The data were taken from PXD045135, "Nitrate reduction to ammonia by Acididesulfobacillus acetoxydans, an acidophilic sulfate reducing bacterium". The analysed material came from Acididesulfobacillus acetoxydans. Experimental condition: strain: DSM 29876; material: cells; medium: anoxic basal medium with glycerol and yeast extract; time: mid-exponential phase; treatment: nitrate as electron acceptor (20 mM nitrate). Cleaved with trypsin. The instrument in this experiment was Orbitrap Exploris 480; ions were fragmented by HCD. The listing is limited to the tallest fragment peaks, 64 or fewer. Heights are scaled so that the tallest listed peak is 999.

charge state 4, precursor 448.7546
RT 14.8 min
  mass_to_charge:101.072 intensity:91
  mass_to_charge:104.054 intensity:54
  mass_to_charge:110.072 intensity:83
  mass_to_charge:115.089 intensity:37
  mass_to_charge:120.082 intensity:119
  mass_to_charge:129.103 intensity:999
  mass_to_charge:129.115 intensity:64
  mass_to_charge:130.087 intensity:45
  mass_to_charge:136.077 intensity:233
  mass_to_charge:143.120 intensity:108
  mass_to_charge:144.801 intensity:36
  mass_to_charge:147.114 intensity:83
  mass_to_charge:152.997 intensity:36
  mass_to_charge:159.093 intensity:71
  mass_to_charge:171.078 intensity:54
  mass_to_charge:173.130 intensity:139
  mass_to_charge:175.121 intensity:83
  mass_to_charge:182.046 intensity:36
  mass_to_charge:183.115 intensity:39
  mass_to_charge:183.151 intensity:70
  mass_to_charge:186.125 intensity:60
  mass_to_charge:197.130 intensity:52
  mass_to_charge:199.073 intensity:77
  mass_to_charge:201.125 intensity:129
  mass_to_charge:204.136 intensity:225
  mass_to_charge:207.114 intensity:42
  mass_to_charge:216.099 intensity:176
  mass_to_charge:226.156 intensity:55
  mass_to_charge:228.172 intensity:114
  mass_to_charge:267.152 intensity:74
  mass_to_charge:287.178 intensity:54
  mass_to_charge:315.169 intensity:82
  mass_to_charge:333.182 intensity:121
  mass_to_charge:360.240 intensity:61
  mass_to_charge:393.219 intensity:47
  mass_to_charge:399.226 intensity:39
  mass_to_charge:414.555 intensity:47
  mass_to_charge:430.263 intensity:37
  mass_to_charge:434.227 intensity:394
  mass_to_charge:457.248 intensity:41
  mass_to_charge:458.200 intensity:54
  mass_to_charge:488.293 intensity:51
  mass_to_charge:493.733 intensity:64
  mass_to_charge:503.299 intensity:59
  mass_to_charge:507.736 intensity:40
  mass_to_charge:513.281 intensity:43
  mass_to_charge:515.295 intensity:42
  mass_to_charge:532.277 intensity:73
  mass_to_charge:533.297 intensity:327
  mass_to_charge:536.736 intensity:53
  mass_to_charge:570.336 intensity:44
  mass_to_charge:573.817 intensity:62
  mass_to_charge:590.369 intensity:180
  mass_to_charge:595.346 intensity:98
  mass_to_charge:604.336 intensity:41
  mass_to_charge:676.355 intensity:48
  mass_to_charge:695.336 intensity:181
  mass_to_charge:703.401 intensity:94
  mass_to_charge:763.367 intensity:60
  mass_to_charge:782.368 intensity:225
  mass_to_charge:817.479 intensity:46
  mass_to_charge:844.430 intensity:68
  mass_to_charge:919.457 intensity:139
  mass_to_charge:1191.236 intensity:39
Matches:
- KVPDKTGYTVGIVTEGK	secure
Mods: none; Formula: C80H134N20O26; Monoisotopic mass: 1790.9778 Da; Mass error: +6.4 ppm; Backbone bonds with an ion: 8 of 16; Protein match: Uncharacterized protein (DEACI_2483, A0A8S0WPB7); Protein positions: 54-70; Species: Acididesulfobacillus acetoxydans; Precursor neutral mass: 1790.989 Da; Order not fixed by the main ion series: K1-V2, P3-V10
Peak identities: 129.103 is y1-H2O+, 130.087 is y1-NH3+, 136.077 is imm(Y), 147.114 is y1+, 186.125 is y2-H2O+, 204.136 is y2+, 228.172 is b2+, 267.152 is y5++, 315.169 is y3-H2O+, 333.182 is y3+, 434.227 is y4+, 533.297 is y5+, 573.817 is b11++, 703.401 is y7+